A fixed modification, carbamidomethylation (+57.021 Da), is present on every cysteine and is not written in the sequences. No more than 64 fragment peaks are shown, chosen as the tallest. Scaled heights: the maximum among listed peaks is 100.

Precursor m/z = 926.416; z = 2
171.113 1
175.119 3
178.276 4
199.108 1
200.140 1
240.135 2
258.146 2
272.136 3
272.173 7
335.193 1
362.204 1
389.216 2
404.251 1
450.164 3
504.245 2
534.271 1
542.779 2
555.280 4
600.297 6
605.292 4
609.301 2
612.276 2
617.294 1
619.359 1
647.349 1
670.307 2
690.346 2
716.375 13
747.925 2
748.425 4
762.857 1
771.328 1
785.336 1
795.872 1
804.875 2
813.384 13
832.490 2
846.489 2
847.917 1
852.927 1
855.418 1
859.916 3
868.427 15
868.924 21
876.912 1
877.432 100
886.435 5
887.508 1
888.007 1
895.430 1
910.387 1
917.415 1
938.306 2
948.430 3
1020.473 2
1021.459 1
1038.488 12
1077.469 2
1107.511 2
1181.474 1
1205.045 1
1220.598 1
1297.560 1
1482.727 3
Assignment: RDVYLS[+79.9663]PRDDGYSTK (0.99)
Elemental formula: C76H119N22O30P; Calculated mass: 1850.8200 Da; Bond coverage: 8 of 14; Neutral mass: 1850.817 Da; Order not fixed by the main ion series: R1-D2, V3-Y4, P7-R8, G11-Y12, S13-K15
Matched peaks:
171.113 1 ?
175.119 3 ?
178.276 4 ?
199.108 1 ?
200.140 1 ?
240.135 2 ?
258.146 2 ?
272.136 3 b2
272.173 7 ?
335.193 1 y3
362.204 1 ?
389.216 2 ?
404.251 1 ?
450.164 3 ?
504.245 2 ?
534.271 1 b4
542.779 2 b9-H3PO4++
555.280 4 y5
600.297 6 b10-H3PO4++
605.292 4 ?
609.301 2 ?
612.276 2 ?
617.294 1 ?
619.359 1 a5
647.349 1 b5
670.307 2 y6
690.346 2 ?
716.375 13 b6-H3PO4
747.925 2 ?
748.425 4 ?
762.857 1 ?
771.328 1 ?
785.336 1 y7
795.872 1 ?
804.875 2 ?
813.384 13 ?
832.490 2 ?
846.489 2 ?
847.917 1 ?
852.927 1 ?
855.418 1 ?
859.916 3 ?
868.427 15 ?
868.924 21 ?
876.912 1 ?
877.432 100 prec-H3PO4++
886.435 5 ?
887.508 1 ?
888.007 1 ?
895.430 1 ?
910.387 1 ?
917.415 1 prec-H2O++
938.306 2 ?
948.430 3 ?
1020.473 2 y9-H2O
1021.459 1 y9-NH3
1038.488 12 y9
1077.469 2 ?
1107.511 2 y10-H3PO4
1181.474 1 ?
1205.045 1 ?
1220.598 1 y11-H3PO4
1297.560 1 b10
1482.727 3 y13-H3PO4

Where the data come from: Species in the dataset: Saccharomyces cerevisiae and Homo sapiens. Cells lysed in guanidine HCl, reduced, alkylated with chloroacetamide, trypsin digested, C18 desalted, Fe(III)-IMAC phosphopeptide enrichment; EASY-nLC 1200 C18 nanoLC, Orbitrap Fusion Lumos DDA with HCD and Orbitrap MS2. The sample: extract: phosphopeptides (Fe(III)-IMAC enrichment). Analysis was carried out on Orbitrap Fusion Lumos.